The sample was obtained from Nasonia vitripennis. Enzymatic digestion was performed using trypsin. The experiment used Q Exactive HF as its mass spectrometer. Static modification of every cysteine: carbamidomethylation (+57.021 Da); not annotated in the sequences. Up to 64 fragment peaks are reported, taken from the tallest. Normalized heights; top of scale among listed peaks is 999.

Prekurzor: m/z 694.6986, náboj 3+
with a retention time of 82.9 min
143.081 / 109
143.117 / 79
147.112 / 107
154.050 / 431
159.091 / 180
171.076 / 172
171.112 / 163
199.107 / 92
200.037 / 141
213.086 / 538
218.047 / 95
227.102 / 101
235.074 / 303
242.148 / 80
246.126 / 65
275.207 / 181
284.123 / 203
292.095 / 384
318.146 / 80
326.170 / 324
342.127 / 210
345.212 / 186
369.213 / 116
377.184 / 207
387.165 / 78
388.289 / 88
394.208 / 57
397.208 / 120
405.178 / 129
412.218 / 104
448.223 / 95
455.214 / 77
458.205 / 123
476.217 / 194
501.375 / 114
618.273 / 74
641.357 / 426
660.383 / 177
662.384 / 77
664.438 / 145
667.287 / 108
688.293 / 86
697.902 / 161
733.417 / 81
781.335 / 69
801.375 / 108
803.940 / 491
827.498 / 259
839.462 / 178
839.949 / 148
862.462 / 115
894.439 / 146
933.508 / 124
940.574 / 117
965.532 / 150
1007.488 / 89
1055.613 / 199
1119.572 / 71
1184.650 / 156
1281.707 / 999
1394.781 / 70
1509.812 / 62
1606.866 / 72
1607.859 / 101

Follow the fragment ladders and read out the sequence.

The precursor at m/z 694.6986 with charge 3+ has a neutral mass of 2081.074 Da.

Starting from water plus a proton (19.018), the y series reads from the C-terminus:
y1 147.112: +128.094 = K
y2 275.207: +128.095 = K
y3 388.289: +113.082 = L/I
y4 501.375: +113.086 = L/I
y5 664.438: +163.063 = Y
y6 827.498: +163.060 = Y
y7 940.574: +113.076 = L/I
y8 1055.613: +115.039 = D
y9 1184.650: +129.037 = E
y10 1281.707: +97.057 = P
y11 1394.781: +113.074 = L/I
y12 1509.812: +115.031 = D
y13 1606.866: +97.054 = P
Delta mass, final y ion to intact peptide (MH+): 475.22 = a gap, left open

Start at 1.007 (a proton) and follow the b series from the N-terminus:
b2 235.074: +234.067 = a gap, perhaps M(+15.99) + S
b3 292.095: +57.021 = G
b4 405.178: +113.083 = L/I
b5 476.217: +71.039 = A
b7 688.293: +212.076 = a gap, perhaps D + P
b8 801.375: +113.082 = L/I

Combined: [gap 234.067]GLAPDLPEDLYYLLKK. These steps give only the mass of each gap. Each L may be isoleucine.

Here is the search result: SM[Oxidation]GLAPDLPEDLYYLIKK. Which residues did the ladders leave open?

SM[Oxidation] accounts for the 234.067 gap (calc. 234.067).
Total: 2081.075 Da calculated, 2081.074 Da from the precursor.

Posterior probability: 0.99
Explained peaks:
m/z 143.117: int. GL-CO
m/z 147.112: y1
m/z 171.076: b2-CH4SO
m/z 171.112: int. GL
m/z 199.107: int. PE-CO
m/z 213.086: int. PD
m/z 227.102: int. PE
m/z 235.074: b2
m/z 242.148: int. GLA
m/z 275.207: y2
m/z 284.123: int. APD
m/z 292.095: b3
m/z 318.146: int. M[Oxidation]GL
m/z 326.170: int. PDL
m/z 342.127: int. PED
m/z 377.184: a4
m/z 387.165: b4-H2O
m/z 388.289: y3
m/z 397.208: int. LAPD
m/z 405.178: b4
m/z 412.218: b5-CH4SO
m/z 448.223: a5
m/z 455.214: int. DLPE
m/z 458.205: b5-H2O
m/z 476.217: b5
m/z 501.375: y4
m/z 618.273: int. PEDLY
m/z 641.357: y10 2+
m/z 664.438: y5
m/z 667.287: int. PDLPED
m/z 688.293: b7
m/z 697.902: y11 2+
m/z 781.335: int. PEDLYY
m/z 801.375: b8
m/z 803.940: y13 2+
m/z 827.498: y6
m/z 839.462: y14 2+
m/z 940.574: y7
m/z 1055.613: y8
m/z 1184.650: y9
m/z 1281.707: y10
m/z 1394.781: y11
m/z 1509.812: y12
m/z 1606.866: y13
m/z 1607.859: y13 iso1
Looks chimeric with: GHAAPILYAAWAEAGLFPTK, 3+, precursor 695.37. Ions: y3 345.212, b7 660.383, y6 662.384, y7 733.417, y8 862.462, y10 1119.572